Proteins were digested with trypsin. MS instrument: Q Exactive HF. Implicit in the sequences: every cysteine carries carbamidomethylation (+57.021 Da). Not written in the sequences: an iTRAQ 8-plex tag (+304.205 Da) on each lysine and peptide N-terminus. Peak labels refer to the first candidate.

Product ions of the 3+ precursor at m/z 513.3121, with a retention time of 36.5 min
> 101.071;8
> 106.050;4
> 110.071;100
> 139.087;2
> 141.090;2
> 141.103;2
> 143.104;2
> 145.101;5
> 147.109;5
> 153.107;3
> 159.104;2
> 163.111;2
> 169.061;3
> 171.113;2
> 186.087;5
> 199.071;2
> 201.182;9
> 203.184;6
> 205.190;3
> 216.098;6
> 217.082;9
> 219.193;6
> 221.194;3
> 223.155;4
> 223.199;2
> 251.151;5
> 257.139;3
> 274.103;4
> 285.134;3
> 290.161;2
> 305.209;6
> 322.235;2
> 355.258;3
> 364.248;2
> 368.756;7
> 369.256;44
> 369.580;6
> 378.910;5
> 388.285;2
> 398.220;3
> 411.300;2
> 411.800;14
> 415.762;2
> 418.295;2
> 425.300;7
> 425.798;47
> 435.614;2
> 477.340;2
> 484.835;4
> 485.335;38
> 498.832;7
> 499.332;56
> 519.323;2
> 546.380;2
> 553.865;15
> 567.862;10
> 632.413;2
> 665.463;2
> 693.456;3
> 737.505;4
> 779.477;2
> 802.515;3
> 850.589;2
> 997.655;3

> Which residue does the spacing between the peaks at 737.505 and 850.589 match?
The gap amounts to 113.084; the matching residue is leucine or isoleucine (L/I) at residue mass 113.084.

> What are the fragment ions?
mz,ion
106.050,y1+
737.505,b1+
369.256,b1++
850.589,b2+
425.798,b2++
997.655,b3+
499.332,b3++
567.862,b4++
216.098,y2-H2O+
217.082,y2-NH3+
274.103,y3-NH3+
171.113,int LG
186.087,int GQ
257.139,int FH-CO
285.134,int FH
101.071,immonium Q
110.071,immonium H
305.209,whole tag

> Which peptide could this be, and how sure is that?
KLFHLGQS (probable, 90%)

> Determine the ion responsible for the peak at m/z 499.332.
Identity of m/z 499.332: b3++ - the first 3 residues (KLF), charge 2+.

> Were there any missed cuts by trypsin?
Missed sites: 1, after K1.

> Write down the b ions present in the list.
b1, b2, b3 and b4.